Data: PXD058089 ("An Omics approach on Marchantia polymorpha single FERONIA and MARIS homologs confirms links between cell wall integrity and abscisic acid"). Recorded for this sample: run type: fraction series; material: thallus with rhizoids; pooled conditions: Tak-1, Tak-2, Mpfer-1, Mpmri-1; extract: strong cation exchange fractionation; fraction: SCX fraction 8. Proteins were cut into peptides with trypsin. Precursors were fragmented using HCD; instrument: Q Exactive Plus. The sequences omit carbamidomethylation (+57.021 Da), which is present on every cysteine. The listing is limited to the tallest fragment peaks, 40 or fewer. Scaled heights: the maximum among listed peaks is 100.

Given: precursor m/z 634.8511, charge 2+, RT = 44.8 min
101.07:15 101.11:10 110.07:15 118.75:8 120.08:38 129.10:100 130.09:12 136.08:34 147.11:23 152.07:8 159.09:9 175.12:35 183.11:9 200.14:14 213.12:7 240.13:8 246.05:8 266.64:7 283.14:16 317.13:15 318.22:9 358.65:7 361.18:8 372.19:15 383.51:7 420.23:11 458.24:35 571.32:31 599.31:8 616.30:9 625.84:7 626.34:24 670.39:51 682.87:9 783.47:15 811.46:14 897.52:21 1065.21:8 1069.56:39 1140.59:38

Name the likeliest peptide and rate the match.
1. KAGDNIVLPGER (confidence 99%)

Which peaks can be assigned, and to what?
670.39	y6
1069.56	y10
1140.59	y11
175.12	y1
458.24	y4
571.32	y5
626.34	parent-17^2+
897.52	y8
783.47	y7
372.19	b4
200.14	b2
811.46	b8
101.11	a1
183.11	b2-17
599.31	b6
361.18	y3
240.13	b3-17
625.84	parent-18^2+

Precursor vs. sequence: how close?
The m/z calculates to 634.8515, so the error is -0.6 ppm.

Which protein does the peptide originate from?
1-phosphatidylinositol-3-phosphate 5-kinase (AXG93_4324s1170, A0A176VZV8), residues 963 to 974.

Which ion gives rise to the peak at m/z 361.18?
The signal at m/z 361.18 is annotated y3: the last 3 residues (GER), charge 1+.